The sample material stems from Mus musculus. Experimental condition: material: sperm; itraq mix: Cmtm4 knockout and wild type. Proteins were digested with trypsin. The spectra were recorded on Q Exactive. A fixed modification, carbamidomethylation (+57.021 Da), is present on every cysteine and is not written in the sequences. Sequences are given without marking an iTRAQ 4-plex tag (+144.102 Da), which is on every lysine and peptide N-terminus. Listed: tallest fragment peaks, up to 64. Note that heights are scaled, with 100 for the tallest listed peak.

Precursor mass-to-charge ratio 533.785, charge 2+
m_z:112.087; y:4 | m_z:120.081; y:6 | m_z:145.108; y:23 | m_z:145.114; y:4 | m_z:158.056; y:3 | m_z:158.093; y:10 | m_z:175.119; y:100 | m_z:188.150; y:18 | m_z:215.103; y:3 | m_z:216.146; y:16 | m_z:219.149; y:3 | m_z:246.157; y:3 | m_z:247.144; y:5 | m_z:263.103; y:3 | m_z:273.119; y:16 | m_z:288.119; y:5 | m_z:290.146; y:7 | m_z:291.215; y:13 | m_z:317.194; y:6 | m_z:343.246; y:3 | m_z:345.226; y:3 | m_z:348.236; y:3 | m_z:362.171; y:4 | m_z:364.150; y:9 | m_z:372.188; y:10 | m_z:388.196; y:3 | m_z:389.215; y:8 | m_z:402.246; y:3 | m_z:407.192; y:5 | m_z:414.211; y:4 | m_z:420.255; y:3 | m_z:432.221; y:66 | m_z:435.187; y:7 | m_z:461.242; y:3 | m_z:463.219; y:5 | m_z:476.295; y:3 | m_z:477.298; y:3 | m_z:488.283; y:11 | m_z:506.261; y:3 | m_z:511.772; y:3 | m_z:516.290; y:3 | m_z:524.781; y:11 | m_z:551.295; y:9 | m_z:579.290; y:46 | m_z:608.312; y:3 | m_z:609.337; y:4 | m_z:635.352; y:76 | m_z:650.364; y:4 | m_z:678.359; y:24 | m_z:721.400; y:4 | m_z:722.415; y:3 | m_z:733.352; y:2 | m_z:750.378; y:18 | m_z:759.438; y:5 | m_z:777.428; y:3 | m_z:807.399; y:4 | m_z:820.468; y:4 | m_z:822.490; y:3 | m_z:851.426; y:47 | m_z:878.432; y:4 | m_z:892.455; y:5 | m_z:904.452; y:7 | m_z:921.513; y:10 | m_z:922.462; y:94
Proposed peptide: ATDFVVDR
Conf.: 99%
PTMs: only the fixed ones | Molecular formula: C44[13C]3H75N12[15N]O15 | Monoisotopic mass: 1065.5577 Da | Source protein: Isocitrate dehydrogenase [NADP], mitochondrial (Idh2, P54071) | Position in protein: 181-188 | Protein's organism: Mus musculus | Neutral mass: 1065.555 Da | Stretches of unproven order: none
Peak assignments:
m_z:112.087; y:4; annotation:imm. R-NH3 | m_z:120.081; y:6; annotation:imm. F | m_z:145.108; y:23; annotation:cleaved tag | m_z:145.114; y:4; annotation:unassigned | m_z:158.056; y:3; annotation:unassigned | m_z:158.093; y:10; annotation:y1-NH3 | m_z:175.119; y:100; annotation:y1 | m_z:188.150; y:18; annotation:a1 | m_z:215.103; y:3; annotation:int(VD) | m_z:216.146; y:16; annotation:b1 | m_z:219.149; y:3; annotation:int(FV-CO) | m_z:246.157; y:3; annotation:unassigned | m_z:247.144; y:5; annotation:int(FV) | m_z:263.103; y:3; annotation:int(DF) | m_z:273.119; y:16; annotation:y2-NH3 | m_z:288.119; y:5; annotation:unassigned | m_z:290.146; y:7; annotation:y2 | m_z:291.215; y:13; annotation:unassigned | m_z:317.194; y:6; annotation:b2 | m_z:343.246; y:3; annotation:unassigned | m_z:345.226; y:3; annotation:unassigned | m_z:348.236; y:3; annotation:unassigned | m_z:362.171; y:4; annotation:int(DFV) | m_z:364.150; y:9; annotation:int(TDF) | m_z:372.188; y:10; annotation:y3-NH3 | m_z:388.196; y:3; annotation:unassigned | m_z:389.215; y:8; annotation:y3 | m_z:402.246; y:3; annotation:unassigned | m_z:407.192; y:5; annotation:unassigned | m_z:414.211; y:4; annotation:b3-H2O | m_z:420.255; y:3; annotation:unassigned | m_z:432.221; y:66; annotation:b3 | m_z:435.187; y:7; annotation:unassigned | m_z:461.242; y:3; annotation:int(DFVV) | m_z:463.219; y:5; annotation:int(TDFV) | m_z:476.295; y:3; annotation:unassigned | m_z:477.298; y:3; annotation:unassigned | m_z:488.283; y:11; annotation:y4 | m_z:506.261; y:3; annotation:unassigned | m_z:511.772; y:3; annotation:unassigned | m_z:516.290; y:3; annotation:unassigned | m_z:524.781; y:11; annotation:p-H2O^2+ | m_z:551.295; y:9; annotation:a4 | m_z:579.290; y:46; annotation:b4 | m_z:608.312; y:3; annotation:unassigned | m_z:609.337; y:4; annotation:unassigned | m_z:635.352; y:76; annotation:y5 | m_z:650.364; y:4; annotation:a5 | m_z:678.359; y:24; annotation:b5 | m_z:721.400; y:4; annotation:unassigned | m_z:722.415; y:3; annotation:unassigned | m_z:733.352; y:2; annotation:y6-NH3 | m_z:750.378; y:18; annotation:y6 | m_z:759.438; y:5; annotation:unassigned | m_z:777.428; y:3; annotation:b6 | m_z:807.399; y:4; annotation:unassigned | m_z:820.468; y:4; annotation:unassigned | m_z:822.490; y:3; annotation:unassigned | m_z:851.426; y:47; annotation:y7 | m_z:878.432; y:4; annotation:unassigned | m_z:892.455; y:5; annotation:b7 | m_z:904.452; y:7; annotation:unassigned | m_z:921.513; y:10; annotation:unassigned | m_z:922.462; y:94; annotation:unassigned